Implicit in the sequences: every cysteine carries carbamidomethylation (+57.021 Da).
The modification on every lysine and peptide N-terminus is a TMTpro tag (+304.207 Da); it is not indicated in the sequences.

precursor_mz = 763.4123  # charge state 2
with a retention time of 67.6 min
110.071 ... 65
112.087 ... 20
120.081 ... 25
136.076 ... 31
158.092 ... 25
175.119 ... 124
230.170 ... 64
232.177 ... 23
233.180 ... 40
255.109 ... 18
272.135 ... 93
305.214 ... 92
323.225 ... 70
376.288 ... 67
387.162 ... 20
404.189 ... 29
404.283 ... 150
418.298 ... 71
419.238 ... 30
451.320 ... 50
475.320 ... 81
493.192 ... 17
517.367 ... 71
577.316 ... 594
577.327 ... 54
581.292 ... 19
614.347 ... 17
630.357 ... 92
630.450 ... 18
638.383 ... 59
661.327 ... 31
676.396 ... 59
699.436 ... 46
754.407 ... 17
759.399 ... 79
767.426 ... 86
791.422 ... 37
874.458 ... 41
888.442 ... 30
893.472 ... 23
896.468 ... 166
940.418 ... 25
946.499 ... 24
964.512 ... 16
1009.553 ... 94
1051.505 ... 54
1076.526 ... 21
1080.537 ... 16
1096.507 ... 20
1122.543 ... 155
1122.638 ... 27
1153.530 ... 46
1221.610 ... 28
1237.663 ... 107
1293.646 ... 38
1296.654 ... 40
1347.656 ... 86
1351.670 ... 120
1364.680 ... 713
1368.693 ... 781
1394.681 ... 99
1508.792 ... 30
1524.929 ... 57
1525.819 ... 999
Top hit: VAYEELLDNR (99%)
Modifications: only the fixed ones
Share of listed intensity explained: 43%
Cleavages seen: 9 of 9
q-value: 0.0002
Source protein: Seizure 6-like protein 2 (Sez6l2, A6I9J3)
Residues: 830-839
Neutral mass: 1524.810 Da
Residues whose order the peaks leave open: none
Interpreted peaks:
mz,ion
175.12,y1+
404.19,y3+
630.36,y5+
759.40,y6+
888.44,y7+
1051.51,y8+
1122.54,y9+
404.28,b1+
475.32,b2+
638.38,b3+
767.43,b4+
896.47,b5+
1009.55,b6+
1122.64,b7+
1237.66,b8+
158.09,y1-NH3+
272.14,y2-NH3+
387.16,y3-NH3+
376.29,a1+
754.41,precursor-H2O++
1525.82,precursor+
493.19,internal AYEE
112.09,imm R-NH3
136.08,imm Y
305.21,whole tag

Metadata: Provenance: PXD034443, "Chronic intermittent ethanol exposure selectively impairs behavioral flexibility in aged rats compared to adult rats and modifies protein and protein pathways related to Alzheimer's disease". Source species: Rattus norvegicus. The sample: material: hippocampus; time: aged (70 weeks old at start); tmt mix: ethanol gavage and water gavage rats; fraction: 17. The digesting enzyme was trypsin. Mass spectrometer used: Q Exactive HF.